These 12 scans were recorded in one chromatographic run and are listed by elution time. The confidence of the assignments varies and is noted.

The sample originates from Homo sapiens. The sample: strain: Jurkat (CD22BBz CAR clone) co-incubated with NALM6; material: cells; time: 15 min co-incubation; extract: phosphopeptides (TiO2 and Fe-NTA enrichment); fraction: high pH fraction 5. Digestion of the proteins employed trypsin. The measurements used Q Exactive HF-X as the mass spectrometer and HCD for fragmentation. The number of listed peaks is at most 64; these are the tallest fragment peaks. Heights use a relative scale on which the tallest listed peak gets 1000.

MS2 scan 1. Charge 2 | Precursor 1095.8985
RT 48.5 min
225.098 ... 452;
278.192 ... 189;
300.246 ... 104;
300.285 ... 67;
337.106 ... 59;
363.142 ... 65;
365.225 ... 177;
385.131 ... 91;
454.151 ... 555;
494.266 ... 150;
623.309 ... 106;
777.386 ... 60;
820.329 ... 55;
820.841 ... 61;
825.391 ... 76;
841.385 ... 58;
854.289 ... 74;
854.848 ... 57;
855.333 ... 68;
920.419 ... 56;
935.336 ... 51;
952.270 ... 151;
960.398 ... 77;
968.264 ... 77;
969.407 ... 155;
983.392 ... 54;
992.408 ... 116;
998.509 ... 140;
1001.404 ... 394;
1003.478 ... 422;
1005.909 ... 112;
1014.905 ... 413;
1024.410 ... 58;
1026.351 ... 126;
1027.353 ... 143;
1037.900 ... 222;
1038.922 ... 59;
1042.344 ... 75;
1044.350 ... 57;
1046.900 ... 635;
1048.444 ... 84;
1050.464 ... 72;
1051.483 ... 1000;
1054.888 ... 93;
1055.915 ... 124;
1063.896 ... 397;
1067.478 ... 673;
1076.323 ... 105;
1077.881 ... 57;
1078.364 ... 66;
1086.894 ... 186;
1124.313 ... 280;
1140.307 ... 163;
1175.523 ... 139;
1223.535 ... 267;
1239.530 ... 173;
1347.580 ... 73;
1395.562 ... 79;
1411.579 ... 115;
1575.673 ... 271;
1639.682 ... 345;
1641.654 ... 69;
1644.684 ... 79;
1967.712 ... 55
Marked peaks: y(2) +PR[Label:13C(6)] = 278.192 | y(3) +S = 365.225 | y(4) +E = 494.266 | y(5) +E = 623.309 | y(7) +AM[Oxidation] = 841.385 | y(9) +PE = 1067.478 | y(11) +GD = 1239.530 | y(13) +GD = 1411.579 | y(15) +PM = 1639.682 | y(15)^2 = 820.329 | y(18)^2 +SC[Carbamidomethyl]S[Phospho] = 1027.353 | b(2) +HS = 225.098 | b(3) +C[Carbamidomethyl] = 385.131 | b(8) = 952.270 | b(10) +GD = 1124.313 | y(7)-64 = 777.386 | y(9)-64 = 1003.478 | y(9)-17 = 1050.464 | y(11)-64 = 1175.523 | y(13)-64 = 1347.580 | y(15)-64 = 1575.673 | y(16)-98^2 = 854.848 | b(4)-98 = 454.151 | b(8)-98 = 854.289 | b(10)-98 = 1026.351 | parent-98^2 = 1046.900 | parent-64^2 = 1063.896 | parent-18^2 = 1086.894
Candidate sequences:
  HSC[Carbamidomethyl]S[Phospho]PMGDGDPEAM[Oxidation]EESPR[Label:13C(6)] (secure, 99%)

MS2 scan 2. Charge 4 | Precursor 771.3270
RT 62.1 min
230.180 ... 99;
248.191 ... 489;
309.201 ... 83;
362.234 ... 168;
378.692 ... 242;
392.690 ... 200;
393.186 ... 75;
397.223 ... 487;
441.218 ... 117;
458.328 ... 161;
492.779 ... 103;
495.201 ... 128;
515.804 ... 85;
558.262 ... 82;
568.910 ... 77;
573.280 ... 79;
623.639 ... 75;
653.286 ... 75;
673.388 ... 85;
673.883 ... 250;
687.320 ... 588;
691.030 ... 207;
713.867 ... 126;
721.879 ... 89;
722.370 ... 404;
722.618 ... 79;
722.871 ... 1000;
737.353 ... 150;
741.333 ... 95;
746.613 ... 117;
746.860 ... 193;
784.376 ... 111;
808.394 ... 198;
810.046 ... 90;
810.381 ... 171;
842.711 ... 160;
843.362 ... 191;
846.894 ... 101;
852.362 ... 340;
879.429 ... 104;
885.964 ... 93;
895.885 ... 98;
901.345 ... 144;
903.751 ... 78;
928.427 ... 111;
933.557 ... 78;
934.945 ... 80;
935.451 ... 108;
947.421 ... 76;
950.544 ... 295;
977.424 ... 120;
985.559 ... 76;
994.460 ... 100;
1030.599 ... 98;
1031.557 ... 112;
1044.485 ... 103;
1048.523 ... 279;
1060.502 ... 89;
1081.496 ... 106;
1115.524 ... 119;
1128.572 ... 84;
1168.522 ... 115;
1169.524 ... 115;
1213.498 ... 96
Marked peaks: y(3) +PNK[Label:2H(4)] = 362.234 | y(6) +C[Carbamidomethyl]TN = 737.353 | y(7) +A = 808.394 | y(8) +A = 879.429 | y(9) +D = 994.460 | y(10) +S = 1081.496 | y(11) +S = 1168.522 | b(8) = 947.421 | b(9) +L = 1060.502 | b(16)^2 = 901.345 | y(9)-17 = 977.424 | b(16)-98^2 = 852.362 | y(11) iso1 = 1169.524
Candidate sequences:
  LSHEDDHILEDAGS[Phospho]SDISSDAAC[Carbamidomethyl]TNPNK[Label:2H(4)] (favoured, 65%)
  LSHEDDHILEDAGSS[Phospho]DISSDAAC[Carbamidomethyl]TNPNK[Label:2H(4)] (outside chance, 20%)

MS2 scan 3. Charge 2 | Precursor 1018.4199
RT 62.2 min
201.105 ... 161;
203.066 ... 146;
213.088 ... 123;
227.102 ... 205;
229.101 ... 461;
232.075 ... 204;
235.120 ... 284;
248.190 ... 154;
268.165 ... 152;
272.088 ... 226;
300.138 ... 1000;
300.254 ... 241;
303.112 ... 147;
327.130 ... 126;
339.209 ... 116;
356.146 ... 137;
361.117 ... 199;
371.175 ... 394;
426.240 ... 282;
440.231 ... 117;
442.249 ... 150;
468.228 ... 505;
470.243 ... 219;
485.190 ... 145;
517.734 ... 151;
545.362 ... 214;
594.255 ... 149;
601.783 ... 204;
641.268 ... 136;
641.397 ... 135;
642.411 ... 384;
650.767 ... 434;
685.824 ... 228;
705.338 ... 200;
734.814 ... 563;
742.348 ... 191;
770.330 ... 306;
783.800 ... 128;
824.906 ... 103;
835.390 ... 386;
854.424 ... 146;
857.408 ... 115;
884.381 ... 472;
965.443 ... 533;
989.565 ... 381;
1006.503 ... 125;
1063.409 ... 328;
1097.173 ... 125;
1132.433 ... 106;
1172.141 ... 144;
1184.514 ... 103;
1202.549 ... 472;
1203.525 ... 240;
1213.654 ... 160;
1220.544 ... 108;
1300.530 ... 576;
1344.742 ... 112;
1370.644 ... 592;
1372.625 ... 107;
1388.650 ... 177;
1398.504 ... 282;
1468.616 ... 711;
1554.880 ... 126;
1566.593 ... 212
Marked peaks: y(3) +SAR[Label:13C(6)] = 339.209 | y(4) +S = 426.240 | y(7) +SND = 742.348 | y(10) +PGS[Phospho] = 1063.409 | y(13) +PAS[Phospho] = 1398.504 | y(15) +PA = 1566.593 | y(15)^2 = 783.800 | b(3) +AVP = 268.165 | b(5) +MA = 470.243 | y(10)-98 = 965.443 | y(11)-98 = 1132.433 | y(13)-98 = 1300.530 | y(13)-98^2 = 650.767 | y(15)-98 = 1468.616 | y(15)-98^2 = 734.814 | y(16)-98^2 = 770.330 | y(18)-98^2 = 884.381 | a(5) = 442.249 | int PMA = 300.138 | int MAPA = 371.175 | int PMAPA = 468.228
Candidate sequences:
  AVPMAPAPAS[Phospho]PGS[Phospho]SNDSSAR[Label:13C(6)] (probable, 85%)
  AVPMAPAPAS[Phospho]PGSS[Phospho]NDSSAR[Label:13C(6)] (outside chance, 10%)

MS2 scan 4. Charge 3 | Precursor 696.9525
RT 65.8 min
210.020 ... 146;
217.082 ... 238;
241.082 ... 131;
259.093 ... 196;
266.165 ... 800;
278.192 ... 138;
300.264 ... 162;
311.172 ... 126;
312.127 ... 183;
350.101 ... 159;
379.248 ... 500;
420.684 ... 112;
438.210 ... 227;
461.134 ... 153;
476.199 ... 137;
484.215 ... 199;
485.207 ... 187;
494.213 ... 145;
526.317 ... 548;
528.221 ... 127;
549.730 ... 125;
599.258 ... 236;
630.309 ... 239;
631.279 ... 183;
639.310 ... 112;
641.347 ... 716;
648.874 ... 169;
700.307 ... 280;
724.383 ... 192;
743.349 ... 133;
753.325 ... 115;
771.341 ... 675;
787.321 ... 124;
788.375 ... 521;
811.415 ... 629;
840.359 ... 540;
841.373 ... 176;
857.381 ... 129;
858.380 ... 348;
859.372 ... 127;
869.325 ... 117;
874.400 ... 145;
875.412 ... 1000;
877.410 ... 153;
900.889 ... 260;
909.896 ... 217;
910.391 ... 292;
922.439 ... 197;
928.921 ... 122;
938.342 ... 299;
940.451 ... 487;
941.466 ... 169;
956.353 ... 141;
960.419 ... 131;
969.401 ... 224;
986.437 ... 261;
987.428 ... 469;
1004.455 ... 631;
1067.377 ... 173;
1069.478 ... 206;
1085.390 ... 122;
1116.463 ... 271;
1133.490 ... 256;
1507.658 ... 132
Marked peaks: y(2) +DK[Label:2H(4)] = 266.165 | y(3) +L = 379.248 | y(4) +F = 526.317 | y(5) +D = 641.347 | y(6) +M[Oxidation] = 788.375 | y(7) +S = 875.412 | y(7)^2 = 438.210 | y(8) +E = 1004.455 | y(9) +E = 1133.490 | b(5) = 484.215 | b(6) +F = 631.279 | b(8) +S[Phospho]A = 869.325 | b(9) +S = 956.353 | b(10) +E = 1085.390 | y(6)-64 = 724.383 | y(7)-64 = 811.415 | y(8)-64 = 940.451 | y(8)-18 = 986.437 | y(13)-98 = 1507.658 | y(16)-98^2 = 909.896 | y(17)-98^2 = 960.419 | b(7)-98 = 700.307 | b(8)-98 = 771.341 | b(9)-98 = 858.380 | b(9)-18 = 938.342 | b(10)-98 = 987.428 | b(10)-18 = 1067.377 | b(10)-98^2 = 494.213 | b(11)-98 = 1116.463 | int SE = 217.082 | int EE-18 = 241.082 | int EE = 259.093 | int SM[Oxidation]D = 350.101 | y(16)-98^2 iso1 = 910.391
Candidate sequences:
  ATSSHFS[Phospho]ASEESM[Oxidation]DFLDK[Label:2H(4)] (probable, 95%)

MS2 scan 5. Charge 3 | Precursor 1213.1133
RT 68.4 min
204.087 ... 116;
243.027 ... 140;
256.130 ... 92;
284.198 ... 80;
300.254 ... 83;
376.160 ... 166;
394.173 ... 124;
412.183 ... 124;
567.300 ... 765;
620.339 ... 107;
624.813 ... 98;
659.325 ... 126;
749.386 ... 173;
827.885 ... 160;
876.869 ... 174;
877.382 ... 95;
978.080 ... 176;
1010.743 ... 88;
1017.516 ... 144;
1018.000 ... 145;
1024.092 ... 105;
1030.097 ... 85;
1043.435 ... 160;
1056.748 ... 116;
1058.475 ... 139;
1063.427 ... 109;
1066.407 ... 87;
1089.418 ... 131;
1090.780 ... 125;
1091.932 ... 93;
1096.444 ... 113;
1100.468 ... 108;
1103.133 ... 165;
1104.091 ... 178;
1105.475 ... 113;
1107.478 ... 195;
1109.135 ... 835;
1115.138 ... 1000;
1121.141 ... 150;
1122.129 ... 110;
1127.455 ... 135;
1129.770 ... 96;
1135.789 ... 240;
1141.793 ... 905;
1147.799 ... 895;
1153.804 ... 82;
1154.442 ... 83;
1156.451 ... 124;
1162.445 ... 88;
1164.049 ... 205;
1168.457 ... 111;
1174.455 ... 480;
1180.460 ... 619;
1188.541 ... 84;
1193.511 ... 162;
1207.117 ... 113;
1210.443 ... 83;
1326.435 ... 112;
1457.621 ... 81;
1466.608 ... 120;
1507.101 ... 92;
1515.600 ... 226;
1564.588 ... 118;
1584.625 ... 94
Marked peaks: y(6) = 620.339 | y(7) +E = 749.386 | y(10)^2 +LRD = 567.300 | y(11)^2 +D = 624.813 | y(14)^2 +RT[Phospho]S[Phospho] = 876.869 | y(17)^2 +EED = 1063.427 | y(18)^2 +G = 1091.932 | y(19)^2 +E = 1156.451 | y(26)^2 = 1564.588 | b(3) +GPT = 256.130 | b(12) = 1326.435 | y(12)-98^2 = 659.325 | y(14)-98^2 = 827.885 | y(19)-98^2 = 1107.478 | y(21)-98^2 = 1193.511 | y(26)-98^2 = 1515.600 | b(5)-98 = 412.183 | parent-98^3 = 1180.460 | parent-18^3 = 1207.117
Candidate sequences:
  GPTSS[Phospho]PC[Carbamidomethyl]EEEGDEGEEDRT[Phospho]S[Phospho]DLRDEASSVTR (favoured, 75%)
  GPTS[Phospho]SPC[Carbamidomethyl]EEEGDEGEEDRT[Phospho]S[Phospho]DLRDEASSVTR (outside chance, 10%)

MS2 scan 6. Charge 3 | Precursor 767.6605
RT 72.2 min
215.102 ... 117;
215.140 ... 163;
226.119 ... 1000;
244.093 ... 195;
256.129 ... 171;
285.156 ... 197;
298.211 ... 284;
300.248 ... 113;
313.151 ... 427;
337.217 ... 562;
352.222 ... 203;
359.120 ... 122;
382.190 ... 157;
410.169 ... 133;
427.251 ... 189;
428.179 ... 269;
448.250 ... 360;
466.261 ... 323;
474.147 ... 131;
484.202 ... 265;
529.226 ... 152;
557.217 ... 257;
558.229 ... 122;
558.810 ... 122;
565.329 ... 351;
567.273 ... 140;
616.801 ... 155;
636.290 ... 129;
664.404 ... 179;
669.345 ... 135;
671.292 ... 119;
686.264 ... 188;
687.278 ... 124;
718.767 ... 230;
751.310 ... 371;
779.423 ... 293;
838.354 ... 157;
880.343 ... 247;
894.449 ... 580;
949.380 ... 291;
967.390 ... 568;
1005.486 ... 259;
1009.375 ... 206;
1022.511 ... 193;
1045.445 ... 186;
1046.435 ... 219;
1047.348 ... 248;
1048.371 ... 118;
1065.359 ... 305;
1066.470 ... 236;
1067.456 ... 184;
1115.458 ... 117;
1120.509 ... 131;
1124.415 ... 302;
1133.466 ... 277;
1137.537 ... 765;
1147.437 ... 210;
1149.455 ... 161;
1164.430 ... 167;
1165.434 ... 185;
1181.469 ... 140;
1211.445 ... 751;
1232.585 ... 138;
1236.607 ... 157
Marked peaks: y(2) +WK[Label:2H(4)] = 337.217 | y(3) +E = 466.261 | y(4) +V = 565.329 | y(5) +V = 664.404 | y(6) +D = 779.423 | y(7) +D = 894.449 | y(8) +Q = 1022.511 | y(9) +D = 1137.537 | y(10) +V = 1236.607 | b(3) +LMH = 382.190 | b(5) +NA = 567.273 | b(10) = 1164.430 | y(3)-18 = 448.250 | y(8)-17 = 1005.486 | y(9)-17 = 1120.509 | b(6)-98 = 636.290 | b(8)-98 = 838.354 | b(9)-98 = 967.390 | b(9)-98^2 = 484.202 | b(10)-98 = 1066.470 | int VD = 215.102 | int DQ = 244.093 | int DQD = 359.120 | int DQDD = 474.147 | b(10) iso1 = 1165.434
Candidate sequences:
  LMHNAS[Phospho]DSEVDQDDVVEWK[Label:2H(4)] (probable, 95%)

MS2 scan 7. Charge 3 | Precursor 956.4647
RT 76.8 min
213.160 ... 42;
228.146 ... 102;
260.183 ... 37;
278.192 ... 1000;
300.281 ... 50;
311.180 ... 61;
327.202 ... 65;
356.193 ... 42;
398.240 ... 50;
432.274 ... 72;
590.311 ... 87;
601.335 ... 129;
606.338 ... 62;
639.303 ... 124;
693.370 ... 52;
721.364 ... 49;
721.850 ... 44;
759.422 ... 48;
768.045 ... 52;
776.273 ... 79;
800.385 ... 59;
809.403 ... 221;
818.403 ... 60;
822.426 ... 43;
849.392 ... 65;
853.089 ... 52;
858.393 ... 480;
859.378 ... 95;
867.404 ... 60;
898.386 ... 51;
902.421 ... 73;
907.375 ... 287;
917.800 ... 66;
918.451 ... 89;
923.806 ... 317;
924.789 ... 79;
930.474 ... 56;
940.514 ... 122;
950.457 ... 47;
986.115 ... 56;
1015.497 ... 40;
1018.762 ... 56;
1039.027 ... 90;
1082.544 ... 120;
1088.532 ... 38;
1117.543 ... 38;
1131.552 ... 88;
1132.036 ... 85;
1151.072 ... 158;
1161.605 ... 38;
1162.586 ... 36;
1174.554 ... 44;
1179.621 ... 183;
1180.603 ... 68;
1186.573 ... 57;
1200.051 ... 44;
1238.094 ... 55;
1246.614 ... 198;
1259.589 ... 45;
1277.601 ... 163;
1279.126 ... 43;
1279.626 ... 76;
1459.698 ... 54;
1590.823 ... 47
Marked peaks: y(2) +PR[Label:13C(6)] = 278.192 | y(10) = 1277.601 | y(10)^2 = 639.303 | y(20)^2 = 1200.051 | b(2) +VI = 213.160 | b(3) +N = 327.202 | b(4) +A = 398.240 | b(6) +AH = 606.338 | b(7) +S = 693.370 | b(10) +FYN = 1117.543 | b(11) +G = 1174.554 | y(2)-18 = 260.183 | y(10)-98 = 1179.621 | y(10)-18 = 1259.589 | y(10)-98^2 = 590.311 | y(15)-17^2 = 867.404 | y(18)-98^2 = 1039.027 | y(20)-98^2 = 1151.072 | y(23)-98^2 = 1279.126 | b(8)-18 = 822.426 | b(14)-18 = 1459.698 | b(23)-98^2 = 1246.614 | parent-98^3 = 923.806 | parent-18^3 = 950.457 | y(23)-98^2 iso1 = 1279.626
Candidate sequences:
  VINAAHSFYNGTTTLPISDEDR[Label:13C(6)]T[Phospho]PR[Label:13C(6)] (favoured, 80%)
  VINAAHSFYNGTTTLPIS[Phospho]DEDR[Label:13C(6)]TPR[Label:13C(6)] (outside chance, 10%)

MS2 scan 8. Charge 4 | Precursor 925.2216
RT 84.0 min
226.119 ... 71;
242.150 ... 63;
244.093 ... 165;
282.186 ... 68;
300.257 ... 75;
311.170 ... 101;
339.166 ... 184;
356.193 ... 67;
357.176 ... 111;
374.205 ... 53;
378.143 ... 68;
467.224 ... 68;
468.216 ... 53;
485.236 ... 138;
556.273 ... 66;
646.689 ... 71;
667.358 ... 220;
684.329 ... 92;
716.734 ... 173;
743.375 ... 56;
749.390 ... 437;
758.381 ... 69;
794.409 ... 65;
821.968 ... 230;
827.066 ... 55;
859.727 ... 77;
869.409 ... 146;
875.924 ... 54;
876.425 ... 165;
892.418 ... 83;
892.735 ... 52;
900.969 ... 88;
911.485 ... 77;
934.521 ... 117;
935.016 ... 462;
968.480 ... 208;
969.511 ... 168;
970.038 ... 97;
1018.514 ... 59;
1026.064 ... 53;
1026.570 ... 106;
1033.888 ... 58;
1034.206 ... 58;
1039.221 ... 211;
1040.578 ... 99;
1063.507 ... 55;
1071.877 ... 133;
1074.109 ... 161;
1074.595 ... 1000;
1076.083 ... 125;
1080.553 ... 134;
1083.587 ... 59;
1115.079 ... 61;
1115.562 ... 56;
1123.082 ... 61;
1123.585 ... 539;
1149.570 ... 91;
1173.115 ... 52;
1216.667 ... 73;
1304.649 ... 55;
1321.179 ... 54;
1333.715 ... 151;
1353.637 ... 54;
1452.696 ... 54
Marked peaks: y(2) +TR[Label:13C(6)] = 282.186 | y(13)^2 = 821.968 | y(15)^2 +PE = 935.016 | y(16)^2 +S[Phospho] = 1018.514 | y(18)^2 +PI = 1123.585 | y(18)^3 = 749.390 | y(19)^2 +V = 1173.115 | y(28)^3 = 1071.877 | b(2) +EN = 244.093 | b(3) +L = 357.176 | b(4) +Q = 485.236 | b(13) = 1353.637 | b(14) +V = 1452.696 | y(17)-98^2 = 1026.064 | y(18)-98^2 = 1074.595 | y(18)-17^2 = 1115.079 | y(21)-98^2 = 1216.667 | y(22)-17^2 = 1321.179 | b(3)-18 = 339.166 | b(4)-18 = 467.224 | int QP = 226.119 | int LQ = 242.150 | int NLQ = 356.193 | int PIS[Phospho] = 378.143 | int PQSSGV = 556.273 | y(17)-98^2 iso1 = 1026.570
Candidate sequences:
  ENLQPQSSGVQGQVPIS[Phospho]PEPLQR[Label:13C(6)]PEMLK[Label:2H(4)]EETR[Label:13C(6)] (probable, 90%)

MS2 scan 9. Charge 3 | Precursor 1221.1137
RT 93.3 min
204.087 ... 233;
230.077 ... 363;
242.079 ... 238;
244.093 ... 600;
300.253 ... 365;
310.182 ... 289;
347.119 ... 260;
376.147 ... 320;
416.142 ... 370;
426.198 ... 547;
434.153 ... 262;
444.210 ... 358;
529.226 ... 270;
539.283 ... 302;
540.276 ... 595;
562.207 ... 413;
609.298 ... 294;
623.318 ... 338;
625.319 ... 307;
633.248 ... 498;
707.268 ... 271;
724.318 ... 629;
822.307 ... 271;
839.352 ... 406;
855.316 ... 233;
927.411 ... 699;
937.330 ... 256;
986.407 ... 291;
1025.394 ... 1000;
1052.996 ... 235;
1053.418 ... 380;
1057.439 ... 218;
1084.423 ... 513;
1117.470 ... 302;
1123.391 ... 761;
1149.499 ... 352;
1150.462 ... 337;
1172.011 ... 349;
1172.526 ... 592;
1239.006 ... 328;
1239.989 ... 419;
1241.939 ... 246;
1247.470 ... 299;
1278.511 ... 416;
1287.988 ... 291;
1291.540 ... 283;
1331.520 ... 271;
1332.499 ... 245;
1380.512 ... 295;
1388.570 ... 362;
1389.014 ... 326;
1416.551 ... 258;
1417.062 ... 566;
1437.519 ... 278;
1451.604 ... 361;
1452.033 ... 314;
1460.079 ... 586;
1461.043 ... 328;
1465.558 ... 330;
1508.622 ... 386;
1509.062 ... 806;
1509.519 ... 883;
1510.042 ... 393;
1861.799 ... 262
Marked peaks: y(2) +ER[Label:13C(6)] = 310.182 | y(4) +TE = 540.276 | y(5) +S[Phospho] = 707.268 | y(6) +D = 822.307 | y(7) +D = 937.330 | y(9) +YF = 1247.470 | y(11) +K[Label:2H(4)]E = 1508.622 | y(20)^2 = 1287.988 | b(4) = 347.119 | b(5) +S = 434.153 | y(5)-98 = 609.298 | y(6)-98 = 724.318 | y(7)-98 = 839.352 | y(8)-98 = 986.407 | y(9)-98 = 1149.499 | y(10)-98 = 1278.511 | y(17)-98^2 = 1117.470 | y(20)-98^2 = 1239.006 | y(24)-98^2 = 1465.558 | y(25)-98^2 = 1509.062 | b(3)-18 = 242.079 | b(5)-18 = 416.142 | b(6)-18 = 529.226 | int DGG = 230.077 | int GGE = 244.093
Candidate sequences:
  GSDSSLSGNS[Phospho]DGGEEFC[Carbamidomethyl]EEEK[Label:2H(4)]EYFDDS[Phospho]TEER[Label:13C(6)] (favoured, 70%)
  GSDSSLS[Phospho]GNSDGGEEFC[Carbamidomethyl]EEEK[Label:2H(4)]EYFDDS[Phospho]TEER[Label:13C(6)] (outside chance, 15%)
  GSDSSLSGNS[Phospho]DGGEEFC[Carbamidomethyl]EEEK[Label:2H(4)]EYFDDST[Phospho]EER[Label:13C(6)] (outside chance, 10%)

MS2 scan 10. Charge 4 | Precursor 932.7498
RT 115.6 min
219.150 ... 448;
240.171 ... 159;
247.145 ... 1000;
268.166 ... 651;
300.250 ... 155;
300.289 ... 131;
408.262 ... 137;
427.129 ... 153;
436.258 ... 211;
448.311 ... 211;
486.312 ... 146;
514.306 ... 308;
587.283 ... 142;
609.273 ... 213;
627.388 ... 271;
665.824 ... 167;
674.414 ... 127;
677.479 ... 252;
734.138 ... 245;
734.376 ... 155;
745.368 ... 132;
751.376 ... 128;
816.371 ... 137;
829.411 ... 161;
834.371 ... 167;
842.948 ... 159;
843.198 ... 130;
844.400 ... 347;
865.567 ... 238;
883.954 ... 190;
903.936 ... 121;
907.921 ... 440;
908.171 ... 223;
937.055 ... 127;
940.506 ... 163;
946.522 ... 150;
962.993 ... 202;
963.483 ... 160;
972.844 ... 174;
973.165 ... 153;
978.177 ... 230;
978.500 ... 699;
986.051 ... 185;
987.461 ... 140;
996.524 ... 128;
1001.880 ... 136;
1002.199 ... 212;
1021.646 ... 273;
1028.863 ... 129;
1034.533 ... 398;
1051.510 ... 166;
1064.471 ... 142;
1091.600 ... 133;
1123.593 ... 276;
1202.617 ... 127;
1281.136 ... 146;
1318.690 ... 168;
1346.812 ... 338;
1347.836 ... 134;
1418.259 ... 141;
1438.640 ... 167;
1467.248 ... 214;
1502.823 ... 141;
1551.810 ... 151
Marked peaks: y(4) = 448.311 | y(6) +PK[Label:2H(4)] = 677.479 | y(8) +ST = 865.567 | y(10) +GV = 1021.646 | y(13) +PLD = 1346.812 | y(18)^2 = 986.051 | y(22)^2 = 1202.617 | y(24)^2 +TM = 1318.690 | y(27)^2 +PSL = 1467.248 | y(27)^3 = 978.500 | y(28)^3 +A = 1002.199 | y(29)^3 +P = 1034.533 | y(32)^3 +PGL = 1123.593 | y(32)^4 = 842.948 | b(2) +VF = 247.145 | b(5) +IPG = 514.306 | b(6) +L = 627.388 | y(18)-98^2 = 937.055 | y(27)-98^2 = 1418.259 | a(2) = 219.150 | a(5) = 486.312 | int IPG = 268.166 | int PGLPA = 436.258 | y(32)^4 iso1 = 843.198
Candidate sequences:
  VFIPGLPAPSLTMSNTMPR[Label:13C(6)]PST[Phospho]PLDGVSTPK[Label:2H(4)]PLSK[Label:2H(4)] (uncertain, 55%)
  VFIPGLPAPSLTMSNTMPR[Label:13C(6)]PS[Phospho]TPLDGVSTPK[Label:2H(4)]PLSK[Label:2H(4)] (outside chance, 30%)

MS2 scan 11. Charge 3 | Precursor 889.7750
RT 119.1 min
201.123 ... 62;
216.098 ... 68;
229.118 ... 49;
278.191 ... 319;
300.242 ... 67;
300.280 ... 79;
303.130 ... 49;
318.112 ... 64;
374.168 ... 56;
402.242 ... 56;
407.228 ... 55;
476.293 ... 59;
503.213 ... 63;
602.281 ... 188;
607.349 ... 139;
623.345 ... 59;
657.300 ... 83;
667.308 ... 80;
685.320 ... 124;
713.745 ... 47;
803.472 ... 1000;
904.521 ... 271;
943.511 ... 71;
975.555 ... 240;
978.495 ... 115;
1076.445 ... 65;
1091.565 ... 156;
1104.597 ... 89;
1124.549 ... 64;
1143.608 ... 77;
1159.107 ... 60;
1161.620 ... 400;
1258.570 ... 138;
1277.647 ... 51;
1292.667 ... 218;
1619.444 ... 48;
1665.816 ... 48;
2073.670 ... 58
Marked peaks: y(2) +PR[Label:13C(6)] = 278.191 | y(3) +E = 407.228 | y(5) +SI = 607.349 | y(7) +PV = 803.472 | y(7)^2 = 402.242 | y(8) +T = 904.521 | y(9) +A = 975.555 | y(10) +E = 1104.597 | y(11) +G = 1161.620 | y(12) +M = 1292.667 | b(2) +TN = 216.098 | b(3) +S = 303.130 | b(4) +A = 374.168 | b(5) +E = 503.213 | b(6) +V = 602.281 | y(11)-18 = 1143.608 | b(7)-98 = 685.320 | b(10)-98 = 978.495 | b(11)-98 = 1091.565 | b(12)-18 = 1258.570 | b(17)-98 = 1665.816 | int LS = 201.123 | int EV = 229.118 | int MGE = 318.112
Candidate sequences:
  TNSAEVT[Phospho]PPVLSVMGEATPVSIEPR[Label:13C(6)] (secure, 98%)

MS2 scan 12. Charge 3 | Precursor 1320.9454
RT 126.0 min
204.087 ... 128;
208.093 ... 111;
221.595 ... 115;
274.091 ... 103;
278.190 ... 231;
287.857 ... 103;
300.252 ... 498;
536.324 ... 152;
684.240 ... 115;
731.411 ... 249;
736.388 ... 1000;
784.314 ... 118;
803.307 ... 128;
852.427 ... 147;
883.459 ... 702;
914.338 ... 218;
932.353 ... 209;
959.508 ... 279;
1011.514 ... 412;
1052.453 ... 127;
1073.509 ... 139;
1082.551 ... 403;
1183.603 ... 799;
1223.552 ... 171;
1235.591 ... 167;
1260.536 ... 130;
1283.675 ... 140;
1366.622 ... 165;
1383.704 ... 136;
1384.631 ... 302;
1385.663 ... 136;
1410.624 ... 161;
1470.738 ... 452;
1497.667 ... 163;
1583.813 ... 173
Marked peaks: y(7) = 736.388 | y(8) +F = 883.459 | y(9) +Q = 1011.514 | y(10) +A = 1082.551 | y(11) +T = 1183.603 | y(13) +TV = 1383.704 | y(14) +S = 1470.738 | y(15) +L = 1583.813 | b(7) = 803.307 | b(8) +E = 932.353 | b(12) = 1384.631 | b(8)-18 = 914.338 | b(12)-18 = 1366.622
Candidate sequences:
  VTEDENDEPIEIPS[Phospho]EDDGTVLLSTVTAQFPGAC[Carbamidomethyl]GLR[Label:13C(6)] (uncertain, 55%)
  VTEDENDEPIEIPSEDDGT[Phospho]VLLSTVTAQFPGAC[Carbamidomethyl]GLR[Label:13C(6)] (outside chance, 35%)